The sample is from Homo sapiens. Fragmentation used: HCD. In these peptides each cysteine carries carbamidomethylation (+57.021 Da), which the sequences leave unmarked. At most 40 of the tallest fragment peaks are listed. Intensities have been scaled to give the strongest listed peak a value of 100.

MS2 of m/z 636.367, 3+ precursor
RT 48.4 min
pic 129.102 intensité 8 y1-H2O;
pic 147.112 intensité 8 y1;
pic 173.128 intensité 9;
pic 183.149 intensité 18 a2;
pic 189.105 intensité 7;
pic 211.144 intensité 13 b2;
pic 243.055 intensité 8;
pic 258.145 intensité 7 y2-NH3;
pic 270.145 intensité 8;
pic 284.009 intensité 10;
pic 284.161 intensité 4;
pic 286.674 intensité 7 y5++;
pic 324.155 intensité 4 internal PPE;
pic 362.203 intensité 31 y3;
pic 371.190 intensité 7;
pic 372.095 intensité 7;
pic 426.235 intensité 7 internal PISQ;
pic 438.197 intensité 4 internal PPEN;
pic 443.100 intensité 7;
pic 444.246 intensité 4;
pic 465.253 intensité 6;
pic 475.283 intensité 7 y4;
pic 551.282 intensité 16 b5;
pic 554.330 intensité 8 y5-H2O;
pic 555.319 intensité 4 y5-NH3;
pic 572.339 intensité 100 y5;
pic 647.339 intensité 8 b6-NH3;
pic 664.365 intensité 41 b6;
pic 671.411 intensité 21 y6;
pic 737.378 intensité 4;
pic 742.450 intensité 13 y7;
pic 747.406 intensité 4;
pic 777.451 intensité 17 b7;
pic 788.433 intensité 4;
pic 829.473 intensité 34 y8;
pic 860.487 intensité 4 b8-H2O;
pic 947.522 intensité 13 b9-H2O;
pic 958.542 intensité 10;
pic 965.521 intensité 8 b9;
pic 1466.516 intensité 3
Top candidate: LPPENLITSISAVPISQK
Match probability: 99%
Next best: none
Monoisotopic mass: 1906.0775 Da
Explained intensity: 80%
From protein: Probable arginine--tRNA ligase, mitochondrial (RARS2, Q5T160)
Residues: 19-36
Taxon: Homo sapiens
Order taken from the database: L1-P2, P3-N5, T8-S9, S16-Q17